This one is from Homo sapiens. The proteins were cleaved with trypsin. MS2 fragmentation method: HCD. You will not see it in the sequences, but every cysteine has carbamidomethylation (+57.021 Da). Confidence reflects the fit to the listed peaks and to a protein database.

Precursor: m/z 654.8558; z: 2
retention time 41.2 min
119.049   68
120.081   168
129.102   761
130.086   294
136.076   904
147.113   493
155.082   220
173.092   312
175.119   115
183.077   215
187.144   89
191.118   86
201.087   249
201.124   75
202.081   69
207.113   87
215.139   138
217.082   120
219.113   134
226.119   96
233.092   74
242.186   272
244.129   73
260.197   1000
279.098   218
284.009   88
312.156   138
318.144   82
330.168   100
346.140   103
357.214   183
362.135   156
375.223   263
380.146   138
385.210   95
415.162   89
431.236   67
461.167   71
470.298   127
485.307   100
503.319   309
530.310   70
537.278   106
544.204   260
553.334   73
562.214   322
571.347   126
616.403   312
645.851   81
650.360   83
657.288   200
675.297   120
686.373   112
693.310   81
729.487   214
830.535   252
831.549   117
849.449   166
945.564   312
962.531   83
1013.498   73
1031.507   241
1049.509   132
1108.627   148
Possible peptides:
  EAYDTLIKDLK (confidence 0.99)
Chemical formula: C59H97N13O20
Theoretical neutral mass: 1307.6973 Da
Error: -0.2 ppm
Bonds covered: 9 of 10
Species: Homo sapiens
Precursor neutral mass: 1307.697 Da
Order not shown by the fragments: E1-A2
Ions assigned: 260.197 y2, 136.076 imm. Y, 129.102 y1-H2O, 147.113 y1, 562.214 b5-H2O, 945.564 y8, 173.092 a2, 616.403 y5, 503.319 y4, 130.086 y1-NH3, 242.186 y2-H2O, 375.223 y3, 830.535 y7, 201.087 b2, 1031.507 b9-H2O, 279.098 int. YD, 183.077 b2-H2O, 729.487 y6, 357.214 y3-H2O, 362.135 int. YDT-H2O, 1108.627 y9, 215.139 int. TL, 380.146 int. YDT, 312.156 int. DTL-H2O, 1049.509 b9, 470.298 int. LIKD, 217.082 int. DT, 675.297 b6-H2O, 346.140 b3-H2O, 330.168 int. DTL, 485.307 y4-H2O, 187.144 int. TL-CO, 645.851 prec-H2O^2+, 693.310 b6, 244.129 int. KD, 461.167 b4-H2O